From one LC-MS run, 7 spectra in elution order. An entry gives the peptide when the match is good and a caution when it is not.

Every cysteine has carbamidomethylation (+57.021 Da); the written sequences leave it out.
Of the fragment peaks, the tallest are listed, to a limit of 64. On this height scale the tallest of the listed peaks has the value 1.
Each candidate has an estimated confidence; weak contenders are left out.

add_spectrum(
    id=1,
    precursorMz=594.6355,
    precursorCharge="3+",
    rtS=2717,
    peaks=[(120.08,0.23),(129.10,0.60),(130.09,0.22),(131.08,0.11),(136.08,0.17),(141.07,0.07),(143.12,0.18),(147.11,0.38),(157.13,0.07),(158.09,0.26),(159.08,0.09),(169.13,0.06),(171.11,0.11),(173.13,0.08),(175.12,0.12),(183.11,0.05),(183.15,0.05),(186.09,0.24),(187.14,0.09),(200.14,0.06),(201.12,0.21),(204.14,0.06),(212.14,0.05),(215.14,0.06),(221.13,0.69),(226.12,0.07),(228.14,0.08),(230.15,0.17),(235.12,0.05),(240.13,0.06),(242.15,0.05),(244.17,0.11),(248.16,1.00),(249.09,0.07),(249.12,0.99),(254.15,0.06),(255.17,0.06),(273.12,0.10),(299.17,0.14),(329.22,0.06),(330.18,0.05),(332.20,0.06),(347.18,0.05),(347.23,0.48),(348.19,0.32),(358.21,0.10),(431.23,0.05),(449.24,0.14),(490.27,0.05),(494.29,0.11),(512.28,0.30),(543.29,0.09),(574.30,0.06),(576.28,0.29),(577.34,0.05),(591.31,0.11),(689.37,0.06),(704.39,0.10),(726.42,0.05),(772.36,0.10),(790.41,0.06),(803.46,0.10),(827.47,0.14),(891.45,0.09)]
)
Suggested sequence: VAFHLNTQVNDGQNPK, probability 0.80; alternatively another sequence or form, probability 0.20
Marked peaks: y(1) at 147.11, y(2) at 244.17, y(3) at 358.21, y(5) at 543.29, y(7) at 772.36, b(2) at 171.11, y(1)-18 at 129.10, y(1)-17 at 130.09, a(2) at 143.12, p^2 at 891.45, immonium F at 120.08

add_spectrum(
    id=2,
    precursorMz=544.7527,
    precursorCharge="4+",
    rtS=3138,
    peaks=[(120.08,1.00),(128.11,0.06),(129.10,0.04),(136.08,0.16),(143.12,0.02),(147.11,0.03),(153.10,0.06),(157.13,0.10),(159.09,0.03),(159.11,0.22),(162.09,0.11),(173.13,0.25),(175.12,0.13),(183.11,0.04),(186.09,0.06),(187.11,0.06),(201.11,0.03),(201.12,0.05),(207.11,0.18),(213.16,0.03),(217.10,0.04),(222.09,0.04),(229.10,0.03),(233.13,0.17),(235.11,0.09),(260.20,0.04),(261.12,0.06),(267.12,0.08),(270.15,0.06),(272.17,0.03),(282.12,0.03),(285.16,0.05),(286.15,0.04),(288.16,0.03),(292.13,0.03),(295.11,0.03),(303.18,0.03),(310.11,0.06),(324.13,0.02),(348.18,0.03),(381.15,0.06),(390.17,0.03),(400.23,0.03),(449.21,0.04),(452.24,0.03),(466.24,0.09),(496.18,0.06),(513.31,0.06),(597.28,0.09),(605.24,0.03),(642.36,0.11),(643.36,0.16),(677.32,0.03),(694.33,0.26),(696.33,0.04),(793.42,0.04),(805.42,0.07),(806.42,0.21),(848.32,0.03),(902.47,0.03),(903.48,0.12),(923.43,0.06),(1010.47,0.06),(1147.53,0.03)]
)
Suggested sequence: FSVTVN[+0.9840]GHADHSGATPMYQR, probability 0.90
Elemental formula: C93H138N28O31S
Precursor mass error: +0.6 ppm
Bond coverage: 9 of 19
Marked peaks: y(1) at 175.12, y(2) at 303.18, y(3) at 466.24, y(4) at 597.28, y(5) at 694.33, y(8) at 923.43, y(9) at 1010.47, y(10) at 1147.53, b(2) at 235.11, y(2)-17 at 286.15, y(3)-17 at 449.21, y(5)-17 at 677.32, b(2)-18 at 217.10, a(2) at 207.11, internal-SV-28 at 159.11, internal-VT-28 at 173.13, internal-VT-18 at 183.11, internal-SV at 187.11, internal-PM-28 at 201.11, internal-VT at 201.12, internal-PM at 229.10, internal-MY-28 at 267.12, internal-ATP at 270.15, internal-HSG at 282.12, internal-SVT at 288.16, internal-YQ at 292.13, internal-MY at 295.11, internal-N[+0.9840]GH at 310.11, internal-HAD at 324.13, internal-N[+0.9840]GHA at 381.15, immonium F at 120.08, immonium Y at 136.08

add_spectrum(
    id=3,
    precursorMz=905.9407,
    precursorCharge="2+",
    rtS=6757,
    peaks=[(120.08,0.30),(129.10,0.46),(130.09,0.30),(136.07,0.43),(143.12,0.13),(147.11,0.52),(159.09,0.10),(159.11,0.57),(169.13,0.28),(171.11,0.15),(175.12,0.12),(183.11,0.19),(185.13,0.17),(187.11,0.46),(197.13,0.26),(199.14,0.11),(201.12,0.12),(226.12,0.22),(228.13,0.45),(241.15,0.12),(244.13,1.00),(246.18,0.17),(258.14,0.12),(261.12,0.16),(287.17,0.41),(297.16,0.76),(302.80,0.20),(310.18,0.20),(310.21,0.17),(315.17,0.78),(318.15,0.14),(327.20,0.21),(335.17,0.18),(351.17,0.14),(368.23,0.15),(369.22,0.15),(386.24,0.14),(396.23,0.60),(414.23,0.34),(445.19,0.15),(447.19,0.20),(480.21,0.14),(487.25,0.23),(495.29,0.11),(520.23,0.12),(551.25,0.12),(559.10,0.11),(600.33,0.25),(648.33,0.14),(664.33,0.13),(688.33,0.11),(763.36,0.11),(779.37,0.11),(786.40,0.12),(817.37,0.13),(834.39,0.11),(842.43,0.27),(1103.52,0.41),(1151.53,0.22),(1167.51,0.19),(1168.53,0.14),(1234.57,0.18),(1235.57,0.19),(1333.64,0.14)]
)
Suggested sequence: SVGAVVM[+15.9949]GPYADLAEGMK, probability 0.95
Elemental formula: C78H127N19O26S2
Precursor mass error: +1.5 ppm
Bond coverage: 10 of 17
Marked peaks: y(1) at 147.11, y(3) at 335.17, y(6) at 648.33, y(7) at 763.36, y(8) at 834.39, y(11) at 1151.53, b(2) at 187.11, b(3) at 244.13, b(4) at 315.17, b(5) at 414.23, y(1)-18 at 129.10, y(1)-17 at 130.09, y(2)-17 at 261.12, y(3)-17 at 318.15, y(4)-17 at 447.19, y(8)-17 at 817.37, y(12)-64 at 1234.57, y(13)-64 at 1333.64, b(3)-18 at 226.12, b(4)-18 at 297.16, b(5)-18 at 396.23, b(6)-18 at 495.29, a(2) at 159.11, a(4) at 287.17, a(5) at 386.24, internal-AV-28 at 143.12, internal-AV at 171.11, internal-LA at 185.13, internal-VV at 199.14, internal-VGA at 228.13, internal-VGAV at 327.20, immonium Y at 136.07, y(12)-64 13C at 1235.57

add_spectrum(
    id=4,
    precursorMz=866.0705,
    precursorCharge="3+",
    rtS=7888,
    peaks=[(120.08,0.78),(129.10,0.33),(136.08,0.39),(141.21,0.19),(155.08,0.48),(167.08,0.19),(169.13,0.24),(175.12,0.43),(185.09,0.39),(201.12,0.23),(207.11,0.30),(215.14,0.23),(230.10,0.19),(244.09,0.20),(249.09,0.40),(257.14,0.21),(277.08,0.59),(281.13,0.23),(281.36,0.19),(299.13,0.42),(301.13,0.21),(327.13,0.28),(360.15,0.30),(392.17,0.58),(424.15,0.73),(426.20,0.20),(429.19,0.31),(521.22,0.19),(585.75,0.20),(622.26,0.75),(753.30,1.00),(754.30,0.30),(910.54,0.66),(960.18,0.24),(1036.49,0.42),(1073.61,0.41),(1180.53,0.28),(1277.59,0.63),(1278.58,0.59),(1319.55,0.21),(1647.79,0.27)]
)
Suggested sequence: M[+15.9949]EFVQYHPTGLPGSGILMTEGCR, probability 0.90
Elemental formula: C112H174N30O35S3
Precursor mass error: -0.9 ppm
Bond coverage: 9 of 22
Marked peaks: y(1) at 175.12, y(3) at 392.17, y(4) at 521.22, y(5) at 622.26, y(6) at 753.30, y(9) at 1036.49, y(12) at 1277.59, b(2) at 277.08, b(3) at 424.15, b(3)-64 at 360.15, a(2) at 249.09, internal-PG at 155.08, internal-PGSG at 299.13, internal-QYH at 429.19, immonium F at 120.08, immonium Y at 136.08

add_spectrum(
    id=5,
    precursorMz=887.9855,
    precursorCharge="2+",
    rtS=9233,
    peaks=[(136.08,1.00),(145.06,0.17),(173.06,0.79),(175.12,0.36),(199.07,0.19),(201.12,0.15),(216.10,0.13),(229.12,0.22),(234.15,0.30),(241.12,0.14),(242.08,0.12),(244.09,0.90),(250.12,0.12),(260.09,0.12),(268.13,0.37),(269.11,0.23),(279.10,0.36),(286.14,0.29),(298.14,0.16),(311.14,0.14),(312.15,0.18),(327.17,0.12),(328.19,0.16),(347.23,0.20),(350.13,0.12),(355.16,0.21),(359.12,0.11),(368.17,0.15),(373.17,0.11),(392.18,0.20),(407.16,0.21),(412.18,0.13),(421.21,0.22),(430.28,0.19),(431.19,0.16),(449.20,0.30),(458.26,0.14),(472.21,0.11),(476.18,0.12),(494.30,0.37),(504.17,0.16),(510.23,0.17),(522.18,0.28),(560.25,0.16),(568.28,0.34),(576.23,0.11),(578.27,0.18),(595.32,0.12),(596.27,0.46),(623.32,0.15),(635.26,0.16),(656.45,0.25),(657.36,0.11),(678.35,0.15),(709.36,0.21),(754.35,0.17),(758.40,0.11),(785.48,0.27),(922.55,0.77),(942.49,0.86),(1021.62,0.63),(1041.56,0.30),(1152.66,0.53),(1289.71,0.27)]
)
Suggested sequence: LN[+0.9840]GSIHMVHELIAALR, probability 0.98
Elemental formula: C78H131N23O22S
Precursor mass error: +0.3 ppm
Bond coverage: 11 of 15
Marked peaks: y(1) at 175.12, y(4) at 430.28, y(6) at 656.45, y(7) at 785.48, y(8) at 922.55, y(9) at 1021.62, y(10) at 1152.66, y(11) at 1289.71, b(2) at 229.12, b(3) at 286.14, b(4) at 373.17, b(6) at 623.32, b(7) at 754.35, b(3)-18 at 268.13, b(4)-18 at 355.16, a(2) at 201.12, a(6) at 595.32, internal-N[+0.9840]GS-18 at 242.08, internal-N[+0.9840]GS at 260.09, internal-HMV at 368.17

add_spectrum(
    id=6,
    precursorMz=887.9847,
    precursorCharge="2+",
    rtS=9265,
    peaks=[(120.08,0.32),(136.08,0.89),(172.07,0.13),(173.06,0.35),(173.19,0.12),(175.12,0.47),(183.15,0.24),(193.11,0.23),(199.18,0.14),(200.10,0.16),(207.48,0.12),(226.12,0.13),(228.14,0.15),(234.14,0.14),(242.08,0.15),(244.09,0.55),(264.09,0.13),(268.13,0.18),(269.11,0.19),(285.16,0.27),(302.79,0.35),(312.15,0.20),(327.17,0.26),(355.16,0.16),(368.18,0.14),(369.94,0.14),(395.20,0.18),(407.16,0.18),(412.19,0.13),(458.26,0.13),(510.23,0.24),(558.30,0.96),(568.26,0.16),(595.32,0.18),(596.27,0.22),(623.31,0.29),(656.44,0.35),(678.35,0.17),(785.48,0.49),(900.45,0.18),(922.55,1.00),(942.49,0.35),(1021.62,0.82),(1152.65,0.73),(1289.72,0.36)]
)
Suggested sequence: LN[+0.9840]GSIHMVHELIAALR, probability 0.90
Elemental formula: C78H131N23O22S
Precursor mass error: -0.6 ppm
Bond coverage: 7 of 15
Marked peaks: y(1) at 175.12, y(6) at 656.44, y(7) at 785.48, y(8) at 922.55, y(9) at 1021.62, y(10) at 1152.65, y(11) at 1289.72, b(6) at 623.31, b(3)-18 at 268.13, b(4)-18 at 355.16, a(6) at 595.32, internal-HMV at 368.18, internal-GSIH at 395.20

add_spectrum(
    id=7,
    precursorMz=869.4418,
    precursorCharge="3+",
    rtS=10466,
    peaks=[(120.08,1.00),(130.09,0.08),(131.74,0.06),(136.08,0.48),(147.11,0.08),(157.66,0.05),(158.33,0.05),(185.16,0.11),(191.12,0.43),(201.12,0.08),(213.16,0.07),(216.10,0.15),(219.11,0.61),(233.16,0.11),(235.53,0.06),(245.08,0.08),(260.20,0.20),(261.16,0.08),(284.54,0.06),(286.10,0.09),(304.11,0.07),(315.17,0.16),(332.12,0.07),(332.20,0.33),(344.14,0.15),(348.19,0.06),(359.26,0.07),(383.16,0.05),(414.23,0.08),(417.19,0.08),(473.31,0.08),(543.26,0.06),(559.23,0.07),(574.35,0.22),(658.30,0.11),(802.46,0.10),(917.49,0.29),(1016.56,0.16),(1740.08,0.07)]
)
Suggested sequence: AFIVTDSFLFNN[+0.9840]GYVDEVTNVLK, probability 0.65; alternatively AFIVTDSFLFN[+0.9840]NGYVDEVTNVLK, probability 0.15; alternatively AFIVTDSFLFNNGYVDEVTNVLK isolated at M+1, probability 0.10
The extra dalton could be deamidation or an isotope peak.
Marked peaks, assuming the first: y(1) at 147.11, y(2) at 260.20, y(3) at 359.26, y(4) at 473.31, y(5) at 574.35, y(7) at 802.46, y(8) at 917.49, y(9) at 1016.56, b(2) at 219.11, b(3) at 332.20, y(1)-17 at 130.09, a(2) at 191.12, internal-IV-28 at 185.16, internal-VT at 201.12, internal-IV at 213.16, internal-TN at 216.10, internal-FI-28 at 233.16, internal-DE at 245.08, internal-FI at 261.16, internal-TDS-18 at 286.10, internal-TDS at 304.11, internal-VTN at 315.17, internal-VDE at 344.14, internal-SFL at 348.19, internal-VTNV at 414.23, immonium F at 120.08, immonium Y at 136.08

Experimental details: The study covers Candida albicans and Proteus mirabilis HI4320. The study asks why coinfection of enterocytes with Candida albicans and Proteus mirabilis causes more host cell damage than either microbe alone. For proteomics, P. mirabilis was grown in plain cell culture medium (KBM) or in Candida-conditioned KBM (CCM) for 5 h. Bacterial pellets (proteome) and supernatants (secretome) were analysed to compare hemolysin HpmA abundance. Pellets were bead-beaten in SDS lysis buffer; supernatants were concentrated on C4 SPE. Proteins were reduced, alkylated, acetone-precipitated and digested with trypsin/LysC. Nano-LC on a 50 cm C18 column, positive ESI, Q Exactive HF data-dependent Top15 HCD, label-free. Recorded for this sample: strain: HI4320; medium: KBM cell culture medium; treatment: none (unconditioned medium); time: 5 h. For digestion, trypsin was used. The mass spectrometer was Q Exactive HF.